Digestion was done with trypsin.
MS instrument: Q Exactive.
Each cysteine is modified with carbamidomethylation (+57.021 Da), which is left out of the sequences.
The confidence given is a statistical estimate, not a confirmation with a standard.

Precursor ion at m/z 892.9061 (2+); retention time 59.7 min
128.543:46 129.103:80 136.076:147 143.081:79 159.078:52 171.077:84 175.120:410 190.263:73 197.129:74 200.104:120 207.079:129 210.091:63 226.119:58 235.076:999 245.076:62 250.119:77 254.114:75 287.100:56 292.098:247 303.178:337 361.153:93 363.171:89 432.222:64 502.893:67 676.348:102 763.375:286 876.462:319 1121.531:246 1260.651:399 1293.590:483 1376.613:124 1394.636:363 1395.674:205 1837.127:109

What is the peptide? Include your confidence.
M[Oxidation]SGVTGDNMLSLMEQR
Match confidence: 99%

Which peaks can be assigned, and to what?
b2 = 235.076, y11 = 1293.590, y1 = 175.120, y12 = 1394.636, y2 = 303.178, y7 = 876.462, y6 = 763.375, b3 = 292.098, y9 = 1121.531, a2 = 207.079, y12-H2O = 1376.613, y5 = 676.348, b2-CH4SO = 171.077, y3 = 432.222, internal GDN = 287.100, internal TG = 159.078

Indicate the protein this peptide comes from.
Small ribosomal subunit protein uS4 (rpsD, A0AA87NLE2, Treponema medium), residues 81 to 96.